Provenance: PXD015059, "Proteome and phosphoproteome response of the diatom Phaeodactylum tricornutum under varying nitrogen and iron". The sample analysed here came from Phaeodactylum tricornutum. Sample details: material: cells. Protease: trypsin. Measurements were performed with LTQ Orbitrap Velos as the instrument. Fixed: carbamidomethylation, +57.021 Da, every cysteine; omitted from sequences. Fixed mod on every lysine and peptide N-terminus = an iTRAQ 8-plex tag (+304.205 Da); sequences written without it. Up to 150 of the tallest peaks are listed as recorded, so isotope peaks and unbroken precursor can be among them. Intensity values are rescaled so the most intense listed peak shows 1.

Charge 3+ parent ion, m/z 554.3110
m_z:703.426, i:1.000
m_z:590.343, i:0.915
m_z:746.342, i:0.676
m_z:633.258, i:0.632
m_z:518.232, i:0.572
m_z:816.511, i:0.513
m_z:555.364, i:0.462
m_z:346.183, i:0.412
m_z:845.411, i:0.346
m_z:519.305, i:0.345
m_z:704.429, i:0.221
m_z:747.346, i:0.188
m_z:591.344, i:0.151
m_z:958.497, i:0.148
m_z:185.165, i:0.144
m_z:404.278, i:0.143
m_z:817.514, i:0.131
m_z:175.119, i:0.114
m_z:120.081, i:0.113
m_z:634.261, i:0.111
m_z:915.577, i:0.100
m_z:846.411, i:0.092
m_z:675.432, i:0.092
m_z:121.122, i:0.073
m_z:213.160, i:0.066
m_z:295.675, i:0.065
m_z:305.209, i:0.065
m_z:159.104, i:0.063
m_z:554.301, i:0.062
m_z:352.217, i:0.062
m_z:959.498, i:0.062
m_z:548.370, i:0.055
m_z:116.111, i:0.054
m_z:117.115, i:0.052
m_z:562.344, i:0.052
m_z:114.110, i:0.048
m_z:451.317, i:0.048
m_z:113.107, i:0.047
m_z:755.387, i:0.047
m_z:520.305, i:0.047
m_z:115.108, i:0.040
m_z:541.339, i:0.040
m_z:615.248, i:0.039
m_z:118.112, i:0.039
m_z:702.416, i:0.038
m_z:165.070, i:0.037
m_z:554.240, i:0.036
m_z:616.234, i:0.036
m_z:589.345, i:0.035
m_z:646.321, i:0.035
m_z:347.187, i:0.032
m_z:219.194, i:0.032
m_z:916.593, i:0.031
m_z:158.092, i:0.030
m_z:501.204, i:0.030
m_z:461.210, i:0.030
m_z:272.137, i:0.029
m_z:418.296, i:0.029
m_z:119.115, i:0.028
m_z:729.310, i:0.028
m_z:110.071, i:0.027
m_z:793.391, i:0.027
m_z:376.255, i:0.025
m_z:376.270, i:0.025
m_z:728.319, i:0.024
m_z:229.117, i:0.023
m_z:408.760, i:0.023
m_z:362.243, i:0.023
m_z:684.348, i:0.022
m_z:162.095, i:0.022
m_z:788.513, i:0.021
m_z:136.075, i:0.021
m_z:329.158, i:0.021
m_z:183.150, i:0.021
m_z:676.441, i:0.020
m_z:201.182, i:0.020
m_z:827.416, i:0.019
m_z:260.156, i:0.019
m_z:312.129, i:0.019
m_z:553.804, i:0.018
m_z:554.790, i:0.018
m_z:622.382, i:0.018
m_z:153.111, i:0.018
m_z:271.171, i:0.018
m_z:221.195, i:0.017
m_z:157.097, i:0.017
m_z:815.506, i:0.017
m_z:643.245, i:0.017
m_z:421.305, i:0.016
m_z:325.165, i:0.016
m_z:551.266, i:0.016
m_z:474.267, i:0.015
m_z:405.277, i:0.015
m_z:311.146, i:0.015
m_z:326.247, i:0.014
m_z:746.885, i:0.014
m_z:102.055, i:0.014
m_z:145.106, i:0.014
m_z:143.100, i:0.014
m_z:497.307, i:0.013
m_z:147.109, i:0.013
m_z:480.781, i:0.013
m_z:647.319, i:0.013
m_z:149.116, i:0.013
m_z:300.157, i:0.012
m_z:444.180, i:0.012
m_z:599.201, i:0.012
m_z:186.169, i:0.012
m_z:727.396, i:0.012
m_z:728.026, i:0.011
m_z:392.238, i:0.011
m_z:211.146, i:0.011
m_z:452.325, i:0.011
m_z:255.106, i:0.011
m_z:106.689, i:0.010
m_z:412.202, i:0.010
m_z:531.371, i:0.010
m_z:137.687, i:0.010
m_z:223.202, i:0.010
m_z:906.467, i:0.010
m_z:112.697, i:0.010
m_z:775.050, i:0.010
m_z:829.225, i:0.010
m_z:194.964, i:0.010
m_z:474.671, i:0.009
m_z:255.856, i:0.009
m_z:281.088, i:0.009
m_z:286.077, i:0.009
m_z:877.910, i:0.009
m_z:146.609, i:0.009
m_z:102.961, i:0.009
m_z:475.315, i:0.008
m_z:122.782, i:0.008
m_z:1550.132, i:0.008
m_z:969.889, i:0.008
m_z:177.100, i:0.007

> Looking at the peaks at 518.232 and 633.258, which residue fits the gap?
The spacing of 115.026 matches aspartate (D), whose residue mass is 115.027.

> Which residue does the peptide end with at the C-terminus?
Arginine, R.

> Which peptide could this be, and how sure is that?
* VDAILVLDGDGNR (99%)

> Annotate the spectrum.
  113.107 reporter
  114.110 reporter
  115.108 reporter
  116.111 reporter
  117.115 reporter
  118.112 reporter
  119.115 reporter
  121.122 reporter
  158.092 y1-NH3
  175.119 y1
  185.165 internal-LV-CO
  186.169 internal-LV-CO iso1
  213.160 internal-LV
  229.117 internal-LD
  272.137 y2-NH3
  300.157 internal-DAI
  329.158 y3-NH3
  346.183 y3
  347.187 y3 iso1
  404.278 b1
  444.180 y4-NH3
  461.210 y4
  501.204 y5-NH3
  518.232 y5
  519.305 b2
  520.305 b2 iso1
  562.344 a3
  590.343 b3
  591.344 b3 iso1
  615.248 y6-H2O
  616.234 y6-NH3
  633.258 y6
  634.261 y6 iso1
  675.432 a4
  676.441 a4 iso1
  703.426 b4
  704.429 b4 iso1
  729.310 y7-NH3
  746.342 y7
  747.346 y7 iso1
  788.513 a5
  816.511 b5
  817.514 b5 iso1
  845.411 y8
  846.411 y8 iso1
  915.577 b6
  958.497 y9
  959.498 y9 iso1

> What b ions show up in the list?
b1, b2, b3, b4, b5 and b6.

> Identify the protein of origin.
Coatomer subunit zeta (PTTT1_LOCUS42870, A0A8J9SEQ5), residues 3 to 15.

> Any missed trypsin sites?
No missed sites.